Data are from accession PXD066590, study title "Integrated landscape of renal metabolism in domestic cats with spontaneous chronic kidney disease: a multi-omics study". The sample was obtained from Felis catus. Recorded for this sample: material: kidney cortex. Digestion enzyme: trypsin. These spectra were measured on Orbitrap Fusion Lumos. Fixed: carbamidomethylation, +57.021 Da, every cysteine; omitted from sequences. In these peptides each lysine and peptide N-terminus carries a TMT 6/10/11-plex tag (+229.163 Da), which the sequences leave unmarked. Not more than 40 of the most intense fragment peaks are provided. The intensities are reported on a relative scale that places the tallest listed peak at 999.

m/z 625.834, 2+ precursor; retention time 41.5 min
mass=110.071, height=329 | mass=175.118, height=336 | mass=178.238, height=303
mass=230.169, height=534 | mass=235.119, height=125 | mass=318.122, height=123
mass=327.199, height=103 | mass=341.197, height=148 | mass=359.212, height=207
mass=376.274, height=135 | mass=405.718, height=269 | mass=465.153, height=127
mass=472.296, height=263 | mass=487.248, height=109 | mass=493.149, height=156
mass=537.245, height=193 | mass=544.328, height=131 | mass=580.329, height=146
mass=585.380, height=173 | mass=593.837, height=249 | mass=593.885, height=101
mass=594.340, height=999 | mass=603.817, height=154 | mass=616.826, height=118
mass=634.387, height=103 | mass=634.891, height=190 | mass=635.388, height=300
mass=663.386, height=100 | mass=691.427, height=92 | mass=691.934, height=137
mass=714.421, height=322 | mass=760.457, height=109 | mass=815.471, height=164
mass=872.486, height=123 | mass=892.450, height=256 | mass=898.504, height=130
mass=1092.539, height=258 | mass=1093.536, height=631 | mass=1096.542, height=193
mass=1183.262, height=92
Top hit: ELLETTCR
Confidence: 99%
Mods: only the fixed ones
Chemical formula: C49[13C]4H92N13[15N]O18S
Bond coverage: 6 of 7
From protein: Acetyl-coenzyme A synthetase (ACSS1, A0ABI7VY41)
Protein's organism: Felis catus
Order taken from the database: T6-C7
What each peak is: 175.118 -> y1, 230.169 -> tag ion, 318.122 -> y2-NH3, 359.212 -> b1, 472.296 -> b2, 537.245 -> y4, 585.380 -> b3, 616.826 -> prec-H2O^2, 714.421 -> b4, 815.471 -> b5, 892.450 -> y7, 898.504 -> b6-H2O